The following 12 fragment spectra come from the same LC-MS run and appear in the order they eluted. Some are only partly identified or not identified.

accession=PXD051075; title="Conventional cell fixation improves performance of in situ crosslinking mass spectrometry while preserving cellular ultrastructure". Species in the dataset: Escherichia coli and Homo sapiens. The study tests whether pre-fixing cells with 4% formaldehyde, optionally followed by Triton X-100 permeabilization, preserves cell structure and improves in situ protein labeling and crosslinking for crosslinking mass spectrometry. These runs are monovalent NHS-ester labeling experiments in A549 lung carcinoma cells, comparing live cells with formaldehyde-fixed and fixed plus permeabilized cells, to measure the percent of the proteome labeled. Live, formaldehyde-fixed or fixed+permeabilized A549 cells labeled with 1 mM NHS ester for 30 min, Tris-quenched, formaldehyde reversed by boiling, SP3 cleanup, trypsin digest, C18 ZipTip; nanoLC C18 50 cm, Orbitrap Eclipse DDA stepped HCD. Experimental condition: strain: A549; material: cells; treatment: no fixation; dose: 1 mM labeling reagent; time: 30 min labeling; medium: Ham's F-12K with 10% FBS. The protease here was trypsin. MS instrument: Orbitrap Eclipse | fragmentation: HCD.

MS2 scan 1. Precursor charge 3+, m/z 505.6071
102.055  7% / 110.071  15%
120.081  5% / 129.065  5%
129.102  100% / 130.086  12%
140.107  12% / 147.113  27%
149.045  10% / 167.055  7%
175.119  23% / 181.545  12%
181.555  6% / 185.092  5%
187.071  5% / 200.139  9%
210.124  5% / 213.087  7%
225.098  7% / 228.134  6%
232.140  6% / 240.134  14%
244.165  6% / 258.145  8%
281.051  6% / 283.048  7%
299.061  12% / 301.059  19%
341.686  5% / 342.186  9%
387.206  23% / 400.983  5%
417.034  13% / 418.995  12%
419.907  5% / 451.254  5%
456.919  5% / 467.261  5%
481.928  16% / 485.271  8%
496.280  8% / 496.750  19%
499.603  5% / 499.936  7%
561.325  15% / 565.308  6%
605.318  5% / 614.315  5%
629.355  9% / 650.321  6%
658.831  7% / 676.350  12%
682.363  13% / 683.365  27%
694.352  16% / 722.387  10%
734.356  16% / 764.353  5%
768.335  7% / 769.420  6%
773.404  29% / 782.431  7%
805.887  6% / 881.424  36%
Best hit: AGEKVEKPDTK[Propionyl]EK (good, 90%)
PTMs: propionylation on K11 | Protein: Large ribosomal subunit protein eL6 (RPL6, Q02878) | Observed mass: 1513.799 Da
Peak labels:
102.055  imm(E)
129.065  b2
129.102  y1-H2O
130.086  y1-NH3
147.113  y1
185.092  b4-NH3++
258.145  y2-H2O
387.206  y6++
419.907  y10+++
451.254  y7++
467.261  b5-H2O
481.928  y12+++
485.271  b5
499.603  prec-H2O+++
499.936  prec-NH3+++
561.325  y4
565.308  y9++
614.315  b6
629.355  y10++
676.350  y5
722.387  y12++
773.404  y6

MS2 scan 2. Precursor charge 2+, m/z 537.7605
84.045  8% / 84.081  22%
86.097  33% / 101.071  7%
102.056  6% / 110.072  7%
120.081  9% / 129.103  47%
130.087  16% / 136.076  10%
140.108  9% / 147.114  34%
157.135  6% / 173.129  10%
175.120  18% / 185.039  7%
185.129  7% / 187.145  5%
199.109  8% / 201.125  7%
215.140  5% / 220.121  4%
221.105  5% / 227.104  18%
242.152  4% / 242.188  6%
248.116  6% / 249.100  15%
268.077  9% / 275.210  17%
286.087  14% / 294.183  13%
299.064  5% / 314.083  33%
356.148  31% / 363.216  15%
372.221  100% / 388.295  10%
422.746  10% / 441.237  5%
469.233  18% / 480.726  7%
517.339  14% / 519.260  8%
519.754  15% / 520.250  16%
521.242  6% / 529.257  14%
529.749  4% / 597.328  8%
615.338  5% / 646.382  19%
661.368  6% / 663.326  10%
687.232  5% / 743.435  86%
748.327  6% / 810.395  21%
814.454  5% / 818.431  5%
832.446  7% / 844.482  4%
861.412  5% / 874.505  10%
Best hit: C[Pyro-carbamidomethyl]STPEEIKK (fair, 75%)
Observed mass: 1073.506 Da
Peak labels:
84.045  imm(E-H2O)
84.081  imm(K-NH3)
86.097  imm(L/I)
102.056  imm(E)
129.103  y1-H2O
130.087  y1-NH3
147.114  y1
199.109  int TP
227.104  int PE
242.188  int IK
275.210  y2
314.083  b3-H2O
356.148  int PEE
363.216  y6-H2O++
372.221  y6++
388.295  y3
422.746  y7++
469.233  int PEEI
517.339  y4
597.328  int PEEIK
646.382  y5
687.232  b6
743.435  y6
844.482  y7

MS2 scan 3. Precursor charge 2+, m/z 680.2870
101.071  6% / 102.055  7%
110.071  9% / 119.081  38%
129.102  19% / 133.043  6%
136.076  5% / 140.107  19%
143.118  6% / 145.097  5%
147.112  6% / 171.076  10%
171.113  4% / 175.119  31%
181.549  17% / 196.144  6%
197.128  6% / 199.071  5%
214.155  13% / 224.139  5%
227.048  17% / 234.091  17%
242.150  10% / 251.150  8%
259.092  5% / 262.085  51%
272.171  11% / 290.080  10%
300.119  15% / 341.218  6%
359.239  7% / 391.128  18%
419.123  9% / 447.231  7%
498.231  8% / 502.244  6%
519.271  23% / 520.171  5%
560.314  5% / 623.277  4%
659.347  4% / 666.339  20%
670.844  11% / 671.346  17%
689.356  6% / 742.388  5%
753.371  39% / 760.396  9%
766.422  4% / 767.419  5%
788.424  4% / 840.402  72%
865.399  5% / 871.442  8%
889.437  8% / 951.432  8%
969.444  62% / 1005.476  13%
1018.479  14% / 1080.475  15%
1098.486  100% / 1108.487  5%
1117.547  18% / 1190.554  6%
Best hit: TC[Carbamidomethyl]EESSFC[Carbamidomethyl]K[Propionyl]R (good, 90%)
PTMs: carbamidomethylation on C2, carbamidomethylation on C8 and propionylation on K9 | Protein: Neutral alpha-glucosidase AB (GANAB, Q14697) | Observed mass: 1358.559 Da
Peak labels:
102.055  imm(E)
133.043  imm(C(cam))
175.119  y1
234.091  a2
259.092  int EE
262.085  b2
290.080  int C[Carbamidomethyl]E
359.239  y2
391.128  b3
419.123  int C[Carbamidomethyl]EE
502.244  y3-NH3
519.271  y3
520.171  b4
666.339  y4
753.371  y5
840.402  y6
951.432  y7-H2O
969.444  y7
1080.475  y8-H2O
1098.486  y8

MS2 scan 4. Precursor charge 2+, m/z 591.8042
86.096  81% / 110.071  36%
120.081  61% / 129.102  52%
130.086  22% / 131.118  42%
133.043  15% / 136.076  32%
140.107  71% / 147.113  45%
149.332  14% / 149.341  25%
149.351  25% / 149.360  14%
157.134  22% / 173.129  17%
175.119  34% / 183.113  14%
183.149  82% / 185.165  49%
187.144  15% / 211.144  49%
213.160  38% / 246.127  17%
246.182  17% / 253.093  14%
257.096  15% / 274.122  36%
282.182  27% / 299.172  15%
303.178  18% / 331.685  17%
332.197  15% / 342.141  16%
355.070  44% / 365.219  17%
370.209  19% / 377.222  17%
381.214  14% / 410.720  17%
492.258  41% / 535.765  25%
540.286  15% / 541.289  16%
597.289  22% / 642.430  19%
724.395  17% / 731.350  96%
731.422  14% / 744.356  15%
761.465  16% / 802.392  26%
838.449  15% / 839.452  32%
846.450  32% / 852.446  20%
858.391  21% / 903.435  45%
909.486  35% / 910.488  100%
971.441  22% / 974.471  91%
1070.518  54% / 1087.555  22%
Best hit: IC[Carbamidomethyl]ANK[Propionyl]YMVK (fair, 75%)
Observed mass: 1181.594 Da
Peak labels:
86.096  imm(L/I)
129.102  y1-H2O
130.086  y1-NH3
133.043  imm(C(cam))
136.076  imm(Y)
147.113  y1
246.127  a2
246.182  y2
274.122  b2
377.222  y3
540.286  y4
838.449  y6
909.486  y7

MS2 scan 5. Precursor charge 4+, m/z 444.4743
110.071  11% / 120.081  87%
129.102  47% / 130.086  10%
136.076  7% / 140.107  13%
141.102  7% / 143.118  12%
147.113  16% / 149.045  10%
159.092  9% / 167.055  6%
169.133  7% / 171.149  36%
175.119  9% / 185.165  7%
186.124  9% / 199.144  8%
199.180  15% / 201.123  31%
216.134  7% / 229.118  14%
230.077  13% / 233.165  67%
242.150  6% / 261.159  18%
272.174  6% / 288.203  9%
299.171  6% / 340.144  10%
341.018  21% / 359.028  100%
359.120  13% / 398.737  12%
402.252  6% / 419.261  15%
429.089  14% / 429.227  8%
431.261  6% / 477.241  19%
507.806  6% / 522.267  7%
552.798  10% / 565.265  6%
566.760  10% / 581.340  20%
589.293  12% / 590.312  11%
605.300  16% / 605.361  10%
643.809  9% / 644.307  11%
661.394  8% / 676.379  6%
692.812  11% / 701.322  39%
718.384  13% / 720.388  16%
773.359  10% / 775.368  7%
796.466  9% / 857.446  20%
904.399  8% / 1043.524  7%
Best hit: IFIN[Deamidated]NEWHDSVSGKK (fair, 70%); or IFINN[Deamidated]EWHDSVSGKK (speculative, 25%)
The site of the modification is ambiguous.
Protein: Aldehyde dehydrogenase 1A1 (ALDH1A1, P00352) | Observed mass: 1773.868 Da
Peak labels for the leading candidate:
110.071  imm(H)
120.081  imm(F)
129.102  y1-H2O
130.086  y1-NH3
147.113  y1
159.092  imm(W)
233.165  a2
261.159  b2
359.120  int N[Deamidated]NE
419.261  y4
429.227  y8++
522.267  y9++
605.361  y6
643.809  y11++
644.307  y11++ M+1
692.812  y12-NH3++
701.322  y12++
720.388  y7
857.446  y8
1043.524  y9

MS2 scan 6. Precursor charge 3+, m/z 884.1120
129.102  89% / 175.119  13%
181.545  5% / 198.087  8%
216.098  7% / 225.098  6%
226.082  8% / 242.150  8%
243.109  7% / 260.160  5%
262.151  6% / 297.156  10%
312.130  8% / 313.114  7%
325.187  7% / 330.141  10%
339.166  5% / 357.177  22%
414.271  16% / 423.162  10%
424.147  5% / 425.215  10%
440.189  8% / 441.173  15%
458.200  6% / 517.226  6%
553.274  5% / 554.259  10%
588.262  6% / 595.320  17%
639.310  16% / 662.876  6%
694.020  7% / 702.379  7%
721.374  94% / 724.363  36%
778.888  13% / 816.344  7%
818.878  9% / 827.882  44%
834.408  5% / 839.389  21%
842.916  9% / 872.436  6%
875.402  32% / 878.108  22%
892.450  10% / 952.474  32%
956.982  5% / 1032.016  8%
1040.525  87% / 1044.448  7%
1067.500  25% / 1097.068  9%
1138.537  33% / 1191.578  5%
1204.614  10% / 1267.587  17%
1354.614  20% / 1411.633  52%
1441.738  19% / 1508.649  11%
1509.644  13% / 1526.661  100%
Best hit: QNSQLPAQVQN[Deamidated]GPSQEELEIQRR (good, 90%)
PTMs: deamidation on N11 | Protein: Protein enabled homolog (ENAH, Q8N8S7) | Observed mass: 2649.314 Da
Peak labels:
175.119  y1
225.098  b2-H2O
226.082  b2-NH3
243.109  b2
297.156  int PAQ
312.130  b3-H2O
313.114  b3-NH3
330.141  b3
440.189  b4-H2O
441.173  b4-NH3
458.200  b4
553.274  b5-H2O
554.259  b5-NH3
639.310  int PAQVQN[Deamidated]
721.374  y12++
778.888  y13++
834.408  y14-NH3++
842.916  y14++
878.108  prec-H2O+++
892.450  y15++
1032.016  y18-NH3++
1040.525  y18++
1097.068  y19++
1191.578  b11-H2O
1204.614  y21++
1441.738  y12

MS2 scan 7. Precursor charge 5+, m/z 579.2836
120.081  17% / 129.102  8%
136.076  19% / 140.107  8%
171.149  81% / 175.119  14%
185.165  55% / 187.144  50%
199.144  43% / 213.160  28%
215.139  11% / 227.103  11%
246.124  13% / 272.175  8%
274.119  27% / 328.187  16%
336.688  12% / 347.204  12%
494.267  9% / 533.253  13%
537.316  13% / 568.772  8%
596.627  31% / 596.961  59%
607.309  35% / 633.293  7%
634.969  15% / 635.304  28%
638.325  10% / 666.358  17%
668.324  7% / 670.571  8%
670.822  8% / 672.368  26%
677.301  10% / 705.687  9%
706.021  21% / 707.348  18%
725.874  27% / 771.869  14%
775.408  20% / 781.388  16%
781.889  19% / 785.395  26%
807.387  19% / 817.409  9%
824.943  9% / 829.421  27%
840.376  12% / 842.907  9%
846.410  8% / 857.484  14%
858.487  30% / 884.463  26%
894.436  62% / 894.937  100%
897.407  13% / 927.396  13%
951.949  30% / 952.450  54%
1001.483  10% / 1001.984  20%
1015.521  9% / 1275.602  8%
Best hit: TLPN[Deamidated]GRDALDGPAAEAEPEHSFDGLRR (good, 90%)
PTMs: deamidation on N4 | Protein: Plectin (PLEC, Q15149) | Observed mass: 2891.382 Da
Peak labels:
120.081  imm(F)
175.119  y1
187.144  a2
215.139  b2
607.309  y10++
707.348  y12++
771.869  y13++
807.387  y14++
842.907  y15++

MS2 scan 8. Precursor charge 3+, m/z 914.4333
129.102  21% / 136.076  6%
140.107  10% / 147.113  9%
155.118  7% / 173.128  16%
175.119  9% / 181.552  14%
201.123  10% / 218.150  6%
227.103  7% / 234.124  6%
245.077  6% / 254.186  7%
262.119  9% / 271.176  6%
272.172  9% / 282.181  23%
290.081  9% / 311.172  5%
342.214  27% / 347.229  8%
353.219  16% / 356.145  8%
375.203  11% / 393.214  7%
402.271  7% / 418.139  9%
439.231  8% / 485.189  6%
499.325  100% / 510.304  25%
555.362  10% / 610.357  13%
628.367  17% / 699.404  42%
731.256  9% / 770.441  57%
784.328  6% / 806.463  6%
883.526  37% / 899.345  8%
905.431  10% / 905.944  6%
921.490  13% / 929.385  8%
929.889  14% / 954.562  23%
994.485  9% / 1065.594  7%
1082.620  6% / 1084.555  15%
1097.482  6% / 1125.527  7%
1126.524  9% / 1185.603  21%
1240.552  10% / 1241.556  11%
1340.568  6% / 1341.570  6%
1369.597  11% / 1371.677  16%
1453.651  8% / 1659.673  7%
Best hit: KAAAPAPEEEMDEC[Carbamidomethyl]EQALAAEPK[Propionyl]AK selected as M+1 (good, 90%)
PTMs: carbamidomethylation on C14 and propionylation on K23 | Protein: Elongation factor 1-gamma (EEF1G, P26641) | Observed mass: 2740.278 Da (M+1 peak)
Peak labels:
129.102  y1-H2O
147.113  y1
201.123  y2-NH3
218.150  y2
227.103  int PE
245.077  int DE
254.186  int PK[Propionyl]-CO
271.176  b3
282.181  int PK[Propionyl]
290.081  int EC[Carbamidomethyl]
311.172  int AAAP
342.214  b4
353.219  int PK[Propionyl]A
356.145  int PEE
402.271  y3
418.139  int C[Carbamidomethyl]EQ
485.189  int PEEE
499.325  y4
510.304  b6
610.357  y5-H2O
628.367  y5
699.404  y6
731.256  int PEEEMD
770.441  y7
883.526  y8
929.385  b17++
929.889  b17++ M+1
954.562  y9
994.485  b10
1065.594  y10-NH3
1082.620  y10
1125.527  b11
1126.524  b11 M+1
1240.552  b12
1241.556  b12 M+1
1369.597  b13

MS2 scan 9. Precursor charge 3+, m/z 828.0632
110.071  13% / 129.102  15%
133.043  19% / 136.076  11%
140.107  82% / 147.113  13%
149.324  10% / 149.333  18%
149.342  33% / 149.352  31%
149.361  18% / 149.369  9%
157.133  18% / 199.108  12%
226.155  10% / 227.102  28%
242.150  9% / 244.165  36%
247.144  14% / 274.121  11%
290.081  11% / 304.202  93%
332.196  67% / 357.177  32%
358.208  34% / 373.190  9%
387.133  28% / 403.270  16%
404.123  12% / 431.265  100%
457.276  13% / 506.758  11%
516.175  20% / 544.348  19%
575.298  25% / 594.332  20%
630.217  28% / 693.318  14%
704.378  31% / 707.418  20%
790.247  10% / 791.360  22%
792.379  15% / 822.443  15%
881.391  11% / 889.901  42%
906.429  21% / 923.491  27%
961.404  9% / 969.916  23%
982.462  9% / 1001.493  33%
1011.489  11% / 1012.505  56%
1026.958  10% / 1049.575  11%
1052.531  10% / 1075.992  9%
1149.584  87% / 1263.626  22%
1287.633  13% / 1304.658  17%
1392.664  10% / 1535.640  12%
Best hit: K[Propionyl]FVLC[Carbamidomethyl]PEC[Carbamidomethyl]ENPETDLHVNPK (good, 90%)
PTMs: propionylation on K1, carbamidomethylation on C5 and carbamidomethylation on C8 | Protein: Eukaryotic translation initiation factor 5 (EIF5, P55010) | Observed mass: 2481.168 Da
Peak labels:
110.071  imm(H)
129.102  y1-H2O
133.043  imm(C(cam))
147.113  y1
157.133  a1
199.108  int PE-CO
226.155  y2-H2O
227.102  int PE
244.165  y2
247.144  int FV
274.121  int LC[Carbamidomethyl]
290.081  int EC[Carbamidomethyl]
304.202  a2
332.196  b2
358.208  y3
373.190  int VLC[Carbamidomethyl]
387.133  int C[Carbamidomethyl]PE
403.270  a3
404.123  int C[Carbamidomethyl]EN
431.265  b3
457.276  y4
516.175  int PEC[Carbamidomethyl]E
544.348  b4
575.298  y10++
594.332  y5
630.217  int PEC[Carbamidomethyl]EN
693.318  int PETDLH
704.378  b5
707.418  y6
822.443  y7
881.391  y15-NH3++
889.901  y15++
923.491  y8
961.404  y16-NH3++
969.916  y16++
1052.531  y9
1075.992  y18++
1149.584  y10
1263.626  y11
1392.664  y12

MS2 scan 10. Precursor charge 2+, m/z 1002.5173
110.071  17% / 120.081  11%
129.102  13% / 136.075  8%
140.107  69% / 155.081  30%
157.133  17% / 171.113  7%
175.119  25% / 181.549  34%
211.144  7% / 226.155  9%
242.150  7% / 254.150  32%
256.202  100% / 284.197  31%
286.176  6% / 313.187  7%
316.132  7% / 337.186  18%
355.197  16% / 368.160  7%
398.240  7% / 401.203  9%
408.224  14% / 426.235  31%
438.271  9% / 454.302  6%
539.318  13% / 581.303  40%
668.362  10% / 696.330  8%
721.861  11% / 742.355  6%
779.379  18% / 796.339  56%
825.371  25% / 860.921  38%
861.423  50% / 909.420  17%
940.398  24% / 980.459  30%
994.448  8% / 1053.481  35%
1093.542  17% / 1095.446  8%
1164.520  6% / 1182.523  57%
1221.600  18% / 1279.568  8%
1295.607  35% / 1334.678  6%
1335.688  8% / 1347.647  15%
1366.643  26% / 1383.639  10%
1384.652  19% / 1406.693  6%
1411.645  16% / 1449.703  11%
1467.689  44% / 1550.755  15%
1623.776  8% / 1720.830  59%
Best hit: K[Propionyl]VPGVTAIELDEDTGTFR (fair, 80%)
Observed mass: 2003.020 Da
Peak labels:
120.081  imm(F)
155.081  int PG
157.133  a1
175.119  y1
254.150  int VPG
256.202  a2
284.197  b2
286.176  int TAI
355.197  int PGVT
426.235  int PGVTA
438.271  b4
539.318  int PGVTAI
581.303  y5
696.330  y6
825.371  y7
860.921  y16++
861.423  y16++ M+1
940.398  y8
1053.481  y9
1164.520  y10-H2O
1182.523  y10
1295.607  y11
1366.643  y12
1406.693  b13-NH3
1467.689  y13
1623.776  y15
1720.830  y16

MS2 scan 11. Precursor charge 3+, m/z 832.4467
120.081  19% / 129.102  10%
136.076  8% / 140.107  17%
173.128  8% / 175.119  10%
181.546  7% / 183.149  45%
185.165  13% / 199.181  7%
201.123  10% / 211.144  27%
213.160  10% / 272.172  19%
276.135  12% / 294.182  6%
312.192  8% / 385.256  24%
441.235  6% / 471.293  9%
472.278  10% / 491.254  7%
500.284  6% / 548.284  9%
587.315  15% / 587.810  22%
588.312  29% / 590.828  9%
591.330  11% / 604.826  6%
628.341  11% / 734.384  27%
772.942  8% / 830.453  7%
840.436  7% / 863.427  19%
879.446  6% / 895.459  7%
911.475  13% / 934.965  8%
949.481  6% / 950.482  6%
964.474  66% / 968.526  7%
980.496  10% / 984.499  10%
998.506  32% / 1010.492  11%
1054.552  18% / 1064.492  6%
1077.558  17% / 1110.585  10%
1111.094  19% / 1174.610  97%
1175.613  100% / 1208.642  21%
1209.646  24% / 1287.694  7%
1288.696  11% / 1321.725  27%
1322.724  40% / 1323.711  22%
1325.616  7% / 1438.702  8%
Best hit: VTGNFK[Propionyl]HASPILPITEFSDIPR (good, 90%)
PTMs: propionylation on K6 | Protein: Lamina-associated polypeptide 2, isoforms beta/gamma (TMPO, P42167) | Observed mass: 2494.318 Da
Peak labels:
120.081  imm(F)
173.128  a2
175.119  y1
183.149  int PI-CO
201.123  b2
211.144  int PI
272.172  y2
294.182  int PIT-H2O
312.192  int PIT
385.256  y3
441.235  int PITE
491.254  int ITEF
500.284  y4
548.284  b10++
587.315  y5
587.810  y10++
588.312  y10++ M+1
604.826  b11++
734.384  y6
840.436  b7
863.427  y7
911.475  b8
964.474  y8
980.496  b9-H2O
998.506  b9
1077.558  y9
1110.585  y19-H2O++
1111.094  y19-NH3++
1174.610  y10
1175.613  y10 M+1
1208.642  b11
1209.646  b11 M+1
1287.694  y11
1288.696  y11 M+1
1321.725  b12
1322.724  b12 M+1

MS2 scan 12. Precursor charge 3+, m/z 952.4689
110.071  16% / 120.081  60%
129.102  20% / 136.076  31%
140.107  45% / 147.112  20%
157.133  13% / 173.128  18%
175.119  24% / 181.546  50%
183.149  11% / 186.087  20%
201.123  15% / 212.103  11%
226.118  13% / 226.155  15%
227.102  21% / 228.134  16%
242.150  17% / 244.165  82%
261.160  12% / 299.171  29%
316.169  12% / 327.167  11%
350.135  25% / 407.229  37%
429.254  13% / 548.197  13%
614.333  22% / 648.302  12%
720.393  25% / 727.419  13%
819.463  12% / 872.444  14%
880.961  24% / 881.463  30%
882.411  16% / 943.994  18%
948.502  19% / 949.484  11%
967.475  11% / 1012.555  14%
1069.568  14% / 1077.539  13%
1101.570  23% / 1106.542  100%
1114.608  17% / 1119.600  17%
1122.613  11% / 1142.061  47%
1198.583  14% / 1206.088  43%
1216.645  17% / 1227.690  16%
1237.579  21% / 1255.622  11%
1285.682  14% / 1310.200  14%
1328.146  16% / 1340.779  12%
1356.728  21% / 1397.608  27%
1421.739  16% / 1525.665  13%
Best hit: ANIMK[Propionyl]LGDGLFLQC[Carbamidomethyl]C[Carbamidomethyl]EEVAELYPK selected as M+1 (good, 90%)
PTMs: propionylation on K5, carbamidomethylation on C14 and carbamidomethylation on C15 | Protein: Isocitrate dehydrogenase [NAD] subunit beta, mitochondrial (IDH3B, O43837) | Observed mass: 2854.385 Da (M+1 peak)
Peak labels:
120.081  imm(F)
129.102  y1-H2O
136.076  imm(Y)
147.112  y1
186.087  b2
226.155  y2-H2O
244.165  y2
299.171  b3
407.229  y3
429.254  int IMK[Propionyl]
614.333  b5
720.393  y6
727.419  b6
819.463  y7
948.502  y8
1069.568  b10
1077.539  y9
1216.645  b11
1237.579  y10
1397.608  y11
1525.665  y12